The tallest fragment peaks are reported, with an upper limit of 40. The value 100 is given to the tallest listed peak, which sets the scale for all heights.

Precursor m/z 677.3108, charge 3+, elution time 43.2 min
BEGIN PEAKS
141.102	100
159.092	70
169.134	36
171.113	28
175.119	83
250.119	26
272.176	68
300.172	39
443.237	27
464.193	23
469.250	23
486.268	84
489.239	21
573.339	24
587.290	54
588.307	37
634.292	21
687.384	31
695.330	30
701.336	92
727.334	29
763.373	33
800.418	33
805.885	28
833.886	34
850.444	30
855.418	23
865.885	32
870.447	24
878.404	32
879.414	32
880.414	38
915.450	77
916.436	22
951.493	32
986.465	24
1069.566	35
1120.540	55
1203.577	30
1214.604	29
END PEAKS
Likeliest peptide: IWNYWM(ox)GGKDNYPVDR
Estimated confidence: probable
Mods: oxidation on M6
Chemical formula: C93H128N24O26S
Theoretical neutral mass: 2028.9152 Da
Precursor error: -2.3 ppm
Intensity explained: 44%
Backbone bonds with an ion: 7 of 15
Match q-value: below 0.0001
Organism: Frankia alni
Observed mass: 2028.911 Da
Stretches of unproven order: I1-W2, N3-Y4, W5-M6, G7-K9, N11-Y12, P13-D15
Fragment assignments:
y1: 175.119
y4: 486.268
y6: 763.373
y7: 878.404
y10: 1120.540
y12(2+): 727.334
y14(2+): 865.885
b2: 300.172
b10(2+): 634.292
y11-64: 1203.577
y12-64(2+): 695.330
y14-64(2+): 833.886
a2: 272.176
int WNY: 464.193
imm(W): 159.092
y7+i: 879.414

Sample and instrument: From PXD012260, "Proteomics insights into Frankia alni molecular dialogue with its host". Derived from Frankia alni ACN14a. Digestion of the proteins employed trypsin. These spectra were measured on Q Exactive.